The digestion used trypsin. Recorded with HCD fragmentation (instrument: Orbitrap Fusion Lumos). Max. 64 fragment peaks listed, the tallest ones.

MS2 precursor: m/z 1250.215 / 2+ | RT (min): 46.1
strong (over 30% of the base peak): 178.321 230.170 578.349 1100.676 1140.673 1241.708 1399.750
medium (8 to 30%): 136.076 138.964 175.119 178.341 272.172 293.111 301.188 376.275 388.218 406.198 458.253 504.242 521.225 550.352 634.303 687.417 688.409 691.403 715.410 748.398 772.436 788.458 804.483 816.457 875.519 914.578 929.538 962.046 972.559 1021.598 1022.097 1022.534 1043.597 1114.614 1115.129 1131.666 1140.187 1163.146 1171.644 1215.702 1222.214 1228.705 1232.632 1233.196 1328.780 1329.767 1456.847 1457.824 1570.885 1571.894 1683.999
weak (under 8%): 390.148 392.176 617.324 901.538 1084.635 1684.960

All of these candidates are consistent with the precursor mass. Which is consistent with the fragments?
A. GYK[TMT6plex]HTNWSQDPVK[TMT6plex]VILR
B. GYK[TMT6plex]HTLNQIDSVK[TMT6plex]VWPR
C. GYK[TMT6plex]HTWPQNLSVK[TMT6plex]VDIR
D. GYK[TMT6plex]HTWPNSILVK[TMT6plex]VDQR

Answer: B
The counts of b and y ions that match are 7 for A, 21 for B, 7 for C and 7 for D.

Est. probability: 99%
Fragment matches: immonium Y = 136.076; y1+ = 175.119; intact tag = 230.170; y2+ = 272.172; y3+ = 458.253; a3+ = 550.352; b3+ = 578.349; a4+ = 687.417; b4+ = 715.410; a5+ = 788.458; b5+ = 816.457; y5+ = 914.578; b6+ = 929.538; b14++ = 1021.598; b14++ isotope = 1022.097; b7+ = 1043.597; y7+ = 1100.676; b15++ = 1114.614; y15-NH3++ = 1131.666; y15++ = 1140.187; b16++ = 1163.146; b8+ = 1171.644; y8+ = 1215.702; parent-NH3++ = 1241.708; y9+ = 1328.780; b10+ = 1399.750; y10+ = 1456.847; y11+ = 1570.885; y11+ isotope = 1571.894; y12+ = 1683.999